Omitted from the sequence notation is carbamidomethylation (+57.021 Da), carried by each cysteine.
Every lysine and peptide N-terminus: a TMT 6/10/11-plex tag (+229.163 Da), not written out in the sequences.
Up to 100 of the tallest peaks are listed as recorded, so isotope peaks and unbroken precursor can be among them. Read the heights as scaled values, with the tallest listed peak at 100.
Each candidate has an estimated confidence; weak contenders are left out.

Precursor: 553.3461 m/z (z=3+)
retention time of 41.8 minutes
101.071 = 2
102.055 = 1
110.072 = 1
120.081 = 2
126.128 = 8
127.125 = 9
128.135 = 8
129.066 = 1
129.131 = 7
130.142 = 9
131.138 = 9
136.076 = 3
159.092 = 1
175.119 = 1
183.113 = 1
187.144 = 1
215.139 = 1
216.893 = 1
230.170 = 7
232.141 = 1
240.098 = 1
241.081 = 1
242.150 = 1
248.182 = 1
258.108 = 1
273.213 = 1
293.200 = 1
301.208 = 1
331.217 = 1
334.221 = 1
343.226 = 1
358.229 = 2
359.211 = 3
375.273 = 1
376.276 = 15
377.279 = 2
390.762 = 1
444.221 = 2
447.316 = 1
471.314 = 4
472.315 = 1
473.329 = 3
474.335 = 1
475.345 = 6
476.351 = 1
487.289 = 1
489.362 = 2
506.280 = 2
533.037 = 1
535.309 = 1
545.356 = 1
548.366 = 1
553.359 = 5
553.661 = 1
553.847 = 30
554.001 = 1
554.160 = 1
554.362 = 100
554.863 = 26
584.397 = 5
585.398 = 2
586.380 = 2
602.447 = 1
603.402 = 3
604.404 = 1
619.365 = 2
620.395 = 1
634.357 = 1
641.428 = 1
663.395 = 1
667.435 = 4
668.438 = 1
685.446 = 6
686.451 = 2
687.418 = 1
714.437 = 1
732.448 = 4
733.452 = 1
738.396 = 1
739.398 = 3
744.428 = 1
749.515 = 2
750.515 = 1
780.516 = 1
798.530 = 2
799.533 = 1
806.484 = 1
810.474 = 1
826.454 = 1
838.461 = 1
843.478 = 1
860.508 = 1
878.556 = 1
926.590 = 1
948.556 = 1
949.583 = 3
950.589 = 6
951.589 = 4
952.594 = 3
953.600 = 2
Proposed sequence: QLITLQEQVK, 0.99
Explained intensity: 35%; Backbone bonds with an ion: 9 of 9; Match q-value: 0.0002; Taxon: Rattus norvegicus
Peak annotations:
101.071,imm(Q)
102.055,imm(E)
126.128,reporter ion
127.125,reporter ion
128.135,reporter ion
129.131,reporter ion
130.142,reporter ion
131.138,reporter ion
230.170,intact tag
358.229,b1
376.276,y1
377.279,y1 M+1
471.314,b2
472.315,b2 M+1
475.345,y2
476.351,y2 M+1
584.397,b3
585.398,b3 M+1
586.380,y3-NH3
603.402,y3
604.404,y3 M+1
667.435,b4-H2O
668.438,b4-H2O M+1
685.446,b4
686.451,b4 M+1
714.437,y4-H2O
732.448,y4
733.452,y4 M+1
780.516,b5-H2O
798.530,b5
799.533,b5 M+1
843.478,y5-NH3
860.508,y5
926.590,b6

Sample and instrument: The sample analysed here came from Rattus norvegicus. Experimental condition: material: adenohypophysis; multiplexed conditions: negative control and GnRH (gonadorelin) treated. The sample was digested using trypsin. The peptide ions were fragmented by HCD; the mass spectrometer was Q Exactive HF.